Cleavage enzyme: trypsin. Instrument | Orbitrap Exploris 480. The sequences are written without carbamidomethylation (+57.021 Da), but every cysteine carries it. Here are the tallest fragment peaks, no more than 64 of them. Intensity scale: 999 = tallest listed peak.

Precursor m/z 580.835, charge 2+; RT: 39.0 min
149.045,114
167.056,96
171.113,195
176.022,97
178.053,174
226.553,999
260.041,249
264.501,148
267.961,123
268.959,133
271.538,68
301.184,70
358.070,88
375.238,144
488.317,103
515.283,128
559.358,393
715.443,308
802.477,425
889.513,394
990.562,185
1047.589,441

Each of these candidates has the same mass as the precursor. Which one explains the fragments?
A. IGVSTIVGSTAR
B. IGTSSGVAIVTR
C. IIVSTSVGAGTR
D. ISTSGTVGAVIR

B: IGTSSGVAIVTR. Matches among the b and y ions: 3 for A, 9 for B, 1 for C and 2 for D.

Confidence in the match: 99%
Fragment assignments:
171.113 → b2
375.238 → y3
488.317 → y4
515.283 → y11-18^2+
559.358 → y5
715.443 → y7
802.477 → y8
889.513 → y9
990.562 → y10
1047.589 → y11